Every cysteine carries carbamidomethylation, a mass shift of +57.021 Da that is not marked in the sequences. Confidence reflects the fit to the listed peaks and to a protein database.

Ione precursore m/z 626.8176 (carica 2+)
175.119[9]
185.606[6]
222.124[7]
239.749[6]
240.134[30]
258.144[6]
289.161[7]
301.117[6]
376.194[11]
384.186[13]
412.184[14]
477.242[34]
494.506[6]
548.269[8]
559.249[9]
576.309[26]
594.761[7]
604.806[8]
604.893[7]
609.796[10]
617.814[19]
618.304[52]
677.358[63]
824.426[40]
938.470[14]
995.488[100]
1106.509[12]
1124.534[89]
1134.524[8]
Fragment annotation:
175.119 → y1 +R
289.161 → y3 +GG
376.194 → y4 +S
477.242 → y5 +T
576.309 → y6 +V
677.358 → y7 +T
824.426 → y8 +F
938.470 → y9 +N
995.488 → y10 +G
1124.534 → y11 +E
258.144 → b2 +KE
240.134 → b2-H2O
412.184 → b4-NH3
559.249 → b5-NH3
617.814 → prec-H2O²⁺
618.304 → prec-NH3²⁺
301.117 → internal-EGN
Rank 1: KEGNFTVTSGGR (confident)
Molecular formula: C52H85N17O19 | Precursor error: -0.1 ppm | Cleavages seen: 10 of 11 | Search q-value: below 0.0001 | From protein: Phosphoribosylamine--glycine ligase (purD, O66949) | Residues: 367-378 | Organism: Aquifex aeolicus | Neutral mass: 1251.621 Da

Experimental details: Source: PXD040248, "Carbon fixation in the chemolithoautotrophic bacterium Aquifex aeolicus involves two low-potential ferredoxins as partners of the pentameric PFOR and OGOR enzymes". Sample from Aquifex aeolicus. Sample details: strain: VF5; material: cells; medium: SME mineral medium with H2/CO2 and thiosulfate; time: late exponential phase; extract: soluble fraction. Protein digestion was performed with trypsin. For these measurements the instrument was Q Exactive and fragmentation was done by HCD.